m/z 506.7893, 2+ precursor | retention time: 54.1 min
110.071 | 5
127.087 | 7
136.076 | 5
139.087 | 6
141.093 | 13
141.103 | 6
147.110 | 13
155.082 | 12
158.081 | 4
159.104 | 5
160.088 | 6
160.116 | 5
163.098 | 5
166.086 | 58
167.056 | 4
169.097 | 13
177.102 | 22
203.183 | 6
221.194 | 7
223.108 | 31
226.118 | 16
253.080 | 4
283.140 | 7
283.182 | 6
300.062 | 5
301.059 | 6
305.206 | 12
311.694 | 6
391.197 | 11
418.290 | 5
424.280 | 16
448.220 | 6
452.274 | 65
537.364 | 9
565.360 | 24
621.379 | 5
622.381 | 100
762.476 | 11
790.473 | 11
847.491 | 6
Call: (itraq8)-FLGPAGF
P(correct): 0.90
Chemical formula: C43[13C]7H73N10[15N]O11
Theoretical neutral mass: 1011.5696 Da
Bond coverage: 5 of 6
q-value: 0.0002
Termini: one end was not made by the enzyme
Stretches of unproven order: P4-A5
Assignments:
127.087 → internal GP-CO
141.103 → internal PA-CO
155.082 → internal GP
166.086 → y1
169.097 → internal PA
223.108 → y2
226.118 → internal GPA
283.140 → internal GPAG
391.197 → y4
424.280 → a1
448.220 → y5
452.274 → b1
537.364 → a2
565.360 → b2
622.381 → b3
762.476 → a5
790.473 → b5
847.491 → b6

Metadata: Sampled organism(s): Penaeus vannamei. Conditions of this sample: material: hepatopancreas; treatment: white spot syndrome virus infection; time: 12 h post infection. The digesting enzyme was trypsin. These spectra were measured on Q Exactive HF.